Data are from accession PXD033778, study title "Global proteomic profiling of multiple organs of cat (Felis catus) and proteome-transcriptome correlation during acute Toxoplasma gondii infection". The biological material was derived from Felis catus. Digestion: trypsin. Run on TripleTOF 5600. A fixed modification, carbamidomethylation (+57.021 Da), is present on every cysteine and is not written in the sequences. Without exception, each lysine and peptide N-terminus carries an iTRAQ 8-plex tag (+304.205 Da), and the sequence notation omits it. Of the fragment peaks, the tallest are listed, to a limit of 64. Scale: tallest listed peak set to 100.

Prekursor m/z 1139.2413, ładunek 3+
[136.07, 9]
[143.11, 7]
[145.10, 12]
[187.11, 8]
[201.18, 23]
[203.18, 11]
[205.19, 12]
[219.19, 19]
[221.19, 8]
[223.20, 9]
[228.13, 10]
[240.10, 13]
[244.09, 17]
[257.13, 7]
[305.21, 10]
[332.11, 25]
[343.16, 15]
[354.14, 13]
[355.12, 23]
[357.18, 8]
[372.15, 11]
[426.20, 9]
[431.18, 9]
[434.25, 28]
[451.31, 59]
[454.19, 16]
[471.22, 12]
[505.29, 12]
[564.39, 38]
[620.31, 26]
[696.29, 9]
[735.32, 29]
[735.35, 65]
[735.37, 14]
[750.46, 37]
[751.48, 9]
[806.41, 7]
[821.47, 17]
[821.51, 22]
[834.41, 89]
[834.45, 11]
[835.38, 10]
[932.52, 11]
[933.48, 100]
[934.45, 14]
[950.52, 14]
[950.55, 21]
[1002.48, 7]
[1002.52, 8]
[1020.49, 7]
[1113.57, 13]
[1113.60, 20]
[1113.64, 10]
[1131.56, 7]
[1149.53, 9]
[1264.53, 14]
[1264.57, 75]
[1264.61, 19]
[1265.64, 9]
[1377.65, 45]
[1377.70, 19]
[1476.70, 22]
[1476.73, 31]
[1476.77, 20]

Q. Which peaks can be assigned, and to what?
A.
451.31	y1+
564.39	y2+
750.46	y4+
821.51	y5+
950.55	y6+
1113.60	y7+
434.25	b1+
505.29	b2+
620.31	b3+
735.35	b4+
834.41	b5+
933.48	b6+
1020.49	b7+
1149.53	b8+
1264.57	b9+
1377.65	b10+
1476.73	b11+
932.52	y6-H2O+
1002.52	b7-H2O+
187.11	internal VS
228.13	internal VQ
244.09	internal QD
332.11	internal SED
343.16	internal QDV
372.15	internal QQD
431.18	internal VSED
471.22	internal VQQD
136.07	Y immonium
305.21	cleaved tag

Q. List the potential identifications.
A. EADDVVSEDLVQQDVQDLYEAGELK
Chance of being right: 99%